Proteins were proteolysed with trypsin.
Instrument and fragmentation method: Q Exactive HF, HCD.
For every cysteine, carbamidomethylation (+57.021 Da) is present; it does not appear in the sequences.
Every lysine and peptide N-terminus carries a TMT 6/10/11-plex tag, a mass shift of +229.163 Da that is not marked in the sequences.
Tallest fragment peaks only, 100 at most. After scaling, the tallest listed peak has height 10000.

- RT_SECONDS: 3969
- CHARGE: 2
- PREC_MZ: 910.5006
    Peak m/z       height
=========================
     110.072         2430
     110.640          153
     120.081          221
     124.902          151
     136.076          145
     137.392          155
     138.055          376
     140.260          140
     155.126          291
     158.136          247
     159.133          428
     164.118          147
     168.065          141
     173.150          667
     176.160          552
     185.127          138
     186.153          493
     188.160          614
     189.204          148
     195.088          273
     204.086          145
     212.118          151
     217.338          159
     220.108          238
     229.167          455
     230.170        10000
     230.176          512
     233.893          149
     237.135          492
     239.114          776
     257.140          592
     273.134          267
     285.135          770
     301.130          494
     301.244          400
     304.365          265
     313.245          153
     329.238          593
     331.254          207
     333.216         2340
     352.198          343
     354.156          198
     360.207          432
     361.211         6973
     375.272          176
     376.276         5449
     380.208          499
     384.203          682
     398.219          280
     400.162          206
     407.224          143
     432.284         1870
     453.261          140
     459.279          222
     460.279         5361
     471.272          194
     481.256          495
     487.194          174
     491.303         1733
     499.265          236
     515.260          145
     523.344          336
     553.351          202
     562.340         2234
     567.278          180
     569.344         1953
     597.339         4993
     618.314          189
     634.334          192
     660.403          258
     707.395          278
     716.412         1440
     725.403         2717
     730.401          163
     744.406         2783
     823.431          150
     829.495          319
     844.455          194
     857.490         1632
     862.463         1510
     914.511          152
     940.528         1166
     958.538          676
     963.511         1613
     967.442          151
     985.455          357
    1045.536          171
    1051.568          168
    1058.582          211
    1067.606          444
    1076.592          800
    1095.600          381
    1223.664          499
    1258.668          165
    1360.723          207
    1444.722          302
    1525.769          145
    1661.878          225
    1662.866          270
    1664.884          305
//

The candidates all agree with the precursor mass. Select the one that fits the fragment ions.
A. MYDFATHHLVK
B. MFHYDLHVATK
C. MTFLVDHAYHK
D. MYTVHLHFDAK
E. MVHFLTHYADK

MVHFLTHYADK, choice E. Matched b and y ions stand at 4 for A, 4 for B, 4 for C, 6 for D and 19 for E.

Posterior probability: 99%
Matched peaks:
- 110.072: immonium H
- 120.081: immonium F
- 136.076: immonium Y
- 230.170: cleaved tag
- 237.135: VH internal
- 239.114: TH internal
- 257.140: HF-CO internal
- 273.134: HY-CO internal
- 285.135: HF internal
- 301.130: HY internal
- 333.216: a1
- 352.198: LTH internal
- 361.211: b1
- 376.276: y1
- 384.203: VHF internal
- 398.219: HFL internal
- 432.284: a2
- 460.279: b2
- 487.194: HYAD internal
- 491.303: y2
- 499.265: HFLT internal
- 515.260: LTHY internal
- 562.340: y3
- 569.344: a3
- 597.339: b3
- 707.395: y4-H2O
- 716.412: a4
- 725.403: y4
- 730.401: y10++
- 744.406: b4
- 829.495: a5
- 844.455: y5-H2O
- 857.490: b5
- 862.463: y5
- 940.528: b6-H2O
- 958.538: b6
- 963.511: y6
- 1058.582: y7-H2O
- 1067.606: a7
- 1076.592: y7
- 1095.600: b7
- 1223.664: y8
- 1258.668: b8
- 1360.723: y9
- 1444.722: b10